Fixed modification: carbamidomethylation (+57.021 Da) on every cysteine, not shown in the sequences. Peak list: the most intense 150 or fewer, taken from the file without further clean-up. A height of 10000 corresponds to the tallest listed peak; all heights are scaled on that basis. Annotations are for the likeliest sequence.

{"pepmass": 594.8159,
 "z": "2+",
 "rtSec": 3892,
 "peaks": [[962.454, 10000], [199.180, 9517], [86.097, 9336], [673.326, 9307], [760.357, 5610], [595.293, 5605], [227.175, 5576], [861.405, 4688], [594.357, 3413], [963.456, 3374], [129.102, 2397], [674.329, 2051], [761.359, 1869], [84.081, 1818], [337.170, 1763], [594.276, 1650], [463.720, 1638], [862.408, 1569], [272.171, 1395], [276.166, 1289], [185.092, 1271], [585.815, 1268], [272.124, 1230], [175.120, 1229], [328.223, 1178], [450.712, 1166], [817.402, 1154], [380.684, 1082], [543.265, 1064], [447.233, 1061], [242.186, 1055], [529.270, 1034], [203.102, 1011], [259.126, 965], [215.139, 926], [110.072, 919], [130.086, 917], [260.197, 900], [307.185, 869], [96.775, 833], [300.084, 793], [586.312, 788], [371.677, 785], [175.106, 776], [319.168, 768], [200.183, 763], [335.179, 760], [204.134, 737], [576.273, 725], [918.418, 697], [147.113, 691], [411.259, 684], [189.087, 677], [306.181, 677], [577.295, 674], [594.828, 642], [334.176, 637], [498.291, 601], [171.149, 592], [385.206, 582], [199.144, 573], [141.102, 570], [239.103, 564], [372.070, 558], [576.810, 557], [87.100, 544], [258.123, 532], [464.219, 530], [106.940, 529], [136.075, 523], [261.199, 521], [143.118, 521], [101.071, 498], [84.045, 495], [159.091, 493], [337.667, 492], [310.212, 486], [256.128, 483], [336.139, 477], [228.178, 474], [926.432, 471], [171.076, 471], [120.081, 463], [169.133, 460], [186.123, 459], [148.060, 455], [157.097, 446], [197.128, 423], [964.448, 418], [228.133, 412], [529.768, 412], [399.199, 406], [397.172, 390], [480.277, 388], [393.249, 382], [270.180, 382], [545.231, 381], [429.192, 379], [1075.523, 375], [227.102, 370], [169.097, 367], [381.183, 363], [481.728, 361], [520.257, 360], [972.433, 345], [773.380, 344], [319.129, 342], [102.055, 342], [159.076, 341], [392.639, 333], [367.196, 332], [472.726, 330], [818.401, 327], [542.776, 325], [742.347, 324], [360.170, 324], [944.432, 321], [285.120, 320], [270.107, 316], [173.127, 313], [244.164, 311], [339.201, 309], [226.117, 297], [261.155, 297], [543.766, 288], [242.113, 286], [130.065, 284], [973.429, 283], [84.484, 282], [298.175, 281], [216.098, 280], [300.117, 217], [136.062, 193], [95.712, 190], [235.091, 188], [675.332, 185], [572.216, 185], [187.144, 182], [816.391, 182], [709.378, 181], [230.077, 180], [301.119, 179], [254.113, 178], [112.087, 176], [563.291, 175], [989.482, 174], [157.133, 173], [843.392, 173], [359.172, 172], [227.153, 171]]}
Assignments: y1 at 175.120; y3 at 319.168; y4 at 447.233; y5 at 576.273; y6 at 673.326; y6^2 at 337.170; y7 at 760.357; y7^2 at 380.684; y8 at 861.405; y9 at 962.454; y9^2 at 481.728; y10 at 1075.523; b2 at 227.175; b3 at 328.223; y7-H2O at 742.347; y7-H2O^2 at 371.677; y8-H2O at 843.392; y9-H2O at 944.432; y9-H2O^2 at 472.726; y10-H2O^2 at 529.270; b3-H2O at 310.212; b4-H2O at 411.259; b5-H2O at 498.291; a2 at 199.180; precursor-H2O^2 at 585.815; internal SP-CO at 157.097; internal TS-H2O at 171.076; internal TT-CO at 175.106; internal SP at 185.092; internal LT-CO at 187.144; internal TS at 189.087; internal LT-H2O at 197.128; internal TT at 203.102; internal LT at 215.139; internal PE at 227.102; imm E-H2O at 84.045; imm L/I at 86.097; imm Q at 101.071; imm E at 102.055; imm R-NH3 at 112.087; imm L/I 13C at 87.100; a2 13C at 200.183; b2 13C at 228.178; y7^2 13C at 381.183; y10-H2O^2 13C at 529.768; precursor-H2O^2 13C at 586.312; y6 13C at 674.329; y6 13C2 at 675.332; y7 13C at 761.359; y8 13C at 862.408; y9 13C at 963.456
Proposed peptide: LLTTSPEQGSR, probability 0.99
Calculated mass: 1187.6146 Da
Share of listed intensity explained: 59%
Backbone bonds with an ion: 9 of 10
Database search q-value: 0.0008
Precursor neutral mass: 1187.617 Da
Residues whose order the peaks leave open: G9-S10

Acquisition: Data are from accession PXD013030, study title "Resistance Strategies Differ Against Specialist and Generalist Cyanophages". Experimental condition: organism: Synechococcus; treatment: cyanophage infection. The digestion used trypsin. MS2 spectra: HCD, acquired on Q Exactive.